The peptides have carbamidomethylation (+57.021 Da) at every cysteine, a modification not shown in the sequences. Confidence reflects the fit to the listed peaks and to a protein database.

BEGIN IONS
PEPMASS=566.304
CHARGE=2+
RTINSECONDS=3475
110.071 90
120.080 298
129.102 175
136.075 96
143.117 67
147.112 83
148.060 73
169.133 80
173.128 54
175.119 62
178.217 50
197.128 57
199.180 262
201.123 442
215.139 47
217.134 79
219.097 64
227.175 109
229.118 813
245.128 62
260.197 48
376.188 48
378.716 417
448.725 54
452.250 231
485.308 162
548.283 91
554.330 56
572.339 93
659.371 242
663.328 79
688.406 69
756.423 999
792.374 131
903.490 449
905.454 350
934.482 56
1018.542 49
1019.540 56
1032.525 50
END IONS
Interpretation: VEFPSSPQLK
ID confidence: firm
Formula: C52H82N12O16
Theoretical neutral mass: 1130.5972 Da
Bonds covered: 8 of 9
Protein: LIM and calponin homology domains-containing protein 1 (LIMCH1, Q9UPQ0)
Residues: 676-685
Species: Homo sapiens
Neutral mass: 1130.593 Da
Cleavage: one end was not made by the enzyme
Residues whose order the peaks leave open: P7-Q8
Annotation: y1 at 147.11, y2 at 260.20, y4 at 485.31, y5 at 572.34, y6 at 659.37, y7 at 756.42, y7^2+ at 378.72, y8 at 903.49, y8^2+ at 452.25, y9 at 1032.53, b2 at 229.12, b3 at 376.19, y1-18 at 129.10, y5-18 at 554.33, a2 at 201.12, internal FP-28 at 217.13, internal FP at 245.13, imm F at 120.08

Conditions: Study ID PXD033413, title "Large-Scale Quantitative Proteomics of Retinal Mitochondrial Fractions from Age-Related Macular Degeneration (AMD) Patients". The analysed material came from Homo sapiens. Sample details: material: retinal pigment epithelium, organelle-enriched fraction; clinical group: no AMD (Minnesota Grading System stage 1). Proteins were proteolysed with trypsin. Instrument: Orbitrap Fusion Lumos.